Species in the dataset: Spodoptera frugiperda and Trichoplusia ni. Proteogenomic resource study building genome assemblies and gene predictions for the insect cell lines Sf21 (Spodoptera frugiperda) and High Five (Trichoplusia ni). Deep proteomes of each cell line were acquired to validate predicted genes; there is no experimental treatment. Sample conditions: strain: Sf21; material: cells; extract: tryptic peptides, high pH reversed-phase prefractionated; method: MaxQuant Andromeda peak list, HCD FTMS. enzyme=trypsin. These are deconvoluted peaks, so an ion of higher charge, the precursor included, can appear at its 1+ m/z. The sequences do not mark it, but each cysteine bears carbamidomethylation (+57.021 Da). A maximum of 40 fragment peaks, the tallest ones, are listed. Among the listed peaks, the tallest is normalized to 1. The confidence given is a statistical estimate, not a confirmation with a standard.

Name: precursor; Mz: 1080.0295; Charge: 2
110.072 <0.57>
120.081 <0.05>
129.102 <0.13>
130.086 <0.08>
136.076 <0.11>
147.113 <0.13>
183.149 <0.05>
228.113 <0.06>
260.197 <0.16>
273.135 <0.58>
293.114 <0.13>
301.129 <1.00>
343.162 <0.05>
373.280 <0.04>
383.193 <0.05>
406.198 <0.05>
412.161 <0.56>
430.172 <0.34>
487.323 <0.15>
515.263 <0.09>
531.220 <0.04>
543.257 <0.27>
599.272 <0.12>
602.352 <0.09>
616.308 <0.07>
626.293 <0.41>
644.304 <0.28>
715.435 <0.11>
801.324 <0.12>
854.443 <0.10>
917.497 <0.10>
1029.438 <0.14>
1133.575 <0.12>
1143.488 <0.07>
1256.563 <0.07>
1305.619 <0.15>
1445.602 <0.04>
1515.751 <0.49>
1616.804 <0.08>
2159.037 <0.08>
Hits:
1) HYELTPIGDTDSDIDNLLK, probability 99%
Modified residues: none; Chemical formula: C94H147N23O35; Calculated mass: 2158.0430 Da; Error: +0.7 ppm; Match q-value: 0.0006; Residues whose order the peaks leave open: H1-Y2, P6-I7, G8-D9, T10-D11, S12-D13
Fragment matches:
110.072 <0.57> = imm H
120.081 <0.05> = unknown
129.102 <0.13> = y1-H2O
130.086 <0.08> = y1-NH3
136.076 <0.11> = imm Y
147.113 <0.13> = y1
183.149 <0.05> = unknown
228.113 <0.06> = unknown
260.197 <0.16> = y2
273.135 <0.58> = a2
293.114 <0.13> = int(YE)
301.129 <1.00> = b2
343.162 <0.05> = int(IDN)
373.280 <0.04> = y3
383.193 <0.05> = int(PIGD)
406.198 <0.05> = int(YEL)
412.161 <0.56> = b3-H2O
430.172 <0.34> = b3
487.323 <0.15> = y4
515.263 <0.09> = a4
531.220 <0.04> = unknown
543.257 <0.27> = b4
599.272 <0.12> = int(PIGDTD)
602.352 <0.09> = y5
616.308 <0.07> = a5
626.293 <0.41> = b5-H2O
644.304 <0.28> = b5
715.435 <0.11> = y6
801.324 <0.12> = unknown
854.443 <0.10> = b7
917.497 <0.10> = y8
1029.438 <0.14> = unknown
1133.575 <0.12> = y10
1143.488 <0.07> = unknown
1256.563 <0.07> = unknown
1305.619 <0.15> = y12
1445.602 <0.04> = unknown
1515.751 <0.49> = y14
1616.804 <0.08> = y15
2159.037 <0.08> = unknown